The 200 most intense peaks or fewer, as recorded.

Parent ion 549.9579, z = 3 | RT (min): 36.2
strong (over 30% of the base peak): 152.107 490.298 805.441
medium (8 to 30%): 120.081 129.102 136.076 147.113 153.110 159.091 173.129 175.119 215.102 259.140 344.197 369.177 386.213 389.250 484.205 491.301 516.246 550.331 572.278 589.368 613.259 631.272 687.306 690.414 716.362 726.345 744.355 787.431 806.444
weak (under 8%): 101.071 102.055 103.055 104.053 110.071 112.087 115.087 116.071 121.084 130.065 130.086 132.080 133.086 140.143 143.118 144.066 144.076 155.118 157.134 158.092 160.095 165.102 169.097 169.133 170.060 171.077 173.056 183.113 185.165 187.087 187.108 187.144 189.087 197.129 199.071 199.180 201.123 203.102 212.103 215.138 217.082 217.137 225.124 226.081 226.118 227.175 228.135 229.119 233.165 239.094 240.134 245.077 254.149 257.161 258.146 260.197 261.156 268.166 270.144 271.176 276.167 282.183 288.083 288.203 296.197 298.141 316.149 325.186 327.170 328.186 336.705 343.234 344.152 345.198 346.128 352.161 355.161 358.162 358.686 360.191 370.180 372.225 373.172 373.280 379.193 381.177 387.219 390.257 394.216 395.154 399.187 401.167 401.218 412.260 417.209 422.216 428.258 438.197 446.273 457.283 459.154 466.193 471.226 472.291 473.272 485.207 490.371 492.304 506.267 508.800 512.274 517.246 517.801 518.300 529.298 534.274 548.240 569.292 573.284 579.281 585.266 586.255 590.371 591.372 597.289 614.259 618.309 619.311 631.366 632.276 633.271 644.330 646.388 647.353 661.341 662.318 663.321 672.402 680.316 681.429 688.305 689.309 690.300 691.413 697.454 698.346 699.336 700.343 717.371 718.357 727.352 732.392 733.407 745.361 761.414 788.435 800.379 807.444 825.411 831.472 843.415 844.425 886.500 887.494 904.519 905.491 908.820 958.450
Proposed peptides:
1) FK(+68.03)GDDIVDTVTLTR	high, 99%
Mods: crotonylation on K2
Calculated monoisotopic mass: 1646.8516 Da
Explained intensity: 59%
Backbone bonds with an ion: 12 of 13
Observed mass: 1646.852 Da
Explained peaks:
y1	175.119
y2	276.167
y3	389.250
y4	490.298
y5	589.368
y6	690.414
y7	805.441
b2	344.197
b3	401.218
b4	516.246
b5	631.272
b6	744.355
b7 2+	422.216
b8	958.450
y1-NH3	158.092
y2-NH3	259.140
y3-NH3	372.225
y4-H2O	472.291
y4-NH3	473.272
y6-H2O	672.402
y6-H2O 2+	336.705
y7-H2O	787.431
y7-H2O 2+	394.216
y8-H2O	886.500
y12-NH3 2+	644.330
b2-NH3	327.170
b5-H2O	613.259
b6-H2O	726.345
b7-H2O	825.411
a6	716.362
int. GD	173.056
int. TV-CO	173.129
int. TV-H2O	183.113
int. VD-CO	187.108
int. TL-CO	187.144
int. DT-CO	189.087
int. TL-H2O	197.129
int. DT-H2O	199.071
int. TV	201.123
int. VD	215.102
int. TL	215.138
int. DT	217.082
int. DI	229.119
int. K(+68.03)G	254.149
int. GDD	288.083
int. VDT-H2O	298.141
int. VDT	316.149
int. DIV	328.186
int. K(+68.03)GD	369.177
int. GDDI	401.167
int. K(+68.03)GDD	484.205
imm. R-NH3	112.087
imm. F	120.081
imm. F M+1	121.084
b2 M+1	345.198
int. K(+68.03)GD M+1	370.180
y3 M+1	390.257
int. K(+68.03)GDD M+1	485.207
y4 M+1	491.301
y4 M+2	492.304
b4 M+1	517.246
y5 M+1	590.371
y5 M+2	591.372
b5-H2O M+1	614.259
b5 M+1	632.276
y6 M+1	691.413
a6 M+1	717.371
b6-H2O M+1	727.352
b6 M+1	745.361
y7-H2O M+1	788.435
y7 M+1	806.444
y7 M+2	807.444

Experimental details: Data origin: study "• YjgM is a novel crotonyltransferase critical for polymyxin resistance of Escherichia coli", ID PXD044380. Material from Escherichia coli was analysed. Conditions of this sample: material: whole-cell protein; genotype: wild type; extract: crotonyl-lysine peptide enrichment. Digestion enzyme: trypsin. Precursors were fragmented using HCD; instrument: Q Exactive.